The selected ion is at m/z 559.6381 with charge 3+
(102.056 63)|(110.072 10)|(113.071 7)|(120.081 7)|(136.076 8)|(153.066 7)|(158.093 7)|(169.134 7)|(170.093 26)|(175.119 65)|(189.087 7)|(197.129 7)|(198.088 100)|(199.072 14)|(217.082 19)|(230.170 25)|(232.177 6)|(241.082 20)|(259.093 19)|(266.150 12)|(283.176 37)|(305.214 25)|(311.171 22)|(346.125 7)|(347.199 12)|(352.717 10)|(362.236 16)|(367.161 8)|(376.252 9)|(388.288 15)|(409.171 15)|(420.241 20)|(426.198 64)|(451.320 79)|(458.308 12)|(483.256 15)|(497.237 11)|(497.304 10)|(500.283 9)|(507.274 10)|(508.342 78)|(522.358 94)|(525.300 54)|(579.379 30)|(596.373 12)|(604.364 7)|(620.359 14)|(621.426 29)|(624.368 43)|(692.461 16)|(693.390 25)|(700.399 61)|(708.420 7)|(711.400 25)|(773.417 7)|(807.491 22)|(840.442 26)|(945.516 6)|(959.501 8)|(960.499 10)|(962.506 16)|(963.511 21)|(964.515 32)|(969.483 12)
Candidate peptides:
#1 (+304.21)-GYVSEEEAGK(+304.21) (99%)
Chemical formula: C61[13C]14H119N13[15N]4O25
Theoretical neutral mass: 1675.8914 Da
Matched intensity: 35%
Order not fixed by the main ion series: none
Fragment ions: 102.06 immonium E | 136.08 immonium Y | 305.21 cleaved tag | 346.13 int SEE | 362.24 b1 | 451.32 y1 | 497.30 a2 | 508.34 y2 | 525.30 b2 | 579.38 y3 | 596.37 a3 | 624.37 b3 | 693.39 b4-H2O | 708.42 y4 | 711.40 b4 | 840.44 b5 | 969.48 b6

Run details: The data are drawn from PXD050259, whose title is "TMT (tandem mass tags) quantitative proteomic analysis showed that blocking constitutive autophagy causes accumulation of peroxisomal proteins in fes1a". Taxonomy: Arabidopsis thaliana. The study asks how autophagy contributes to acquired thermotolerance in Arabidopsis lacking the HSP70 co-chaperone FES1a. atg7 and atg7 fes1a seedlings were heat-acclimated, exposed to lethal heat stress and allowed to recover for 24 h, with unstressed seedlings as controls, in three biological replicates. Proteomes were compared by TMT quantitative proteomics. Recorded for this sample: material: seedlings; medium: MS solid medium. Peptides were generated by digestion with trypsin. Measured on Q Exactive HF (HCD).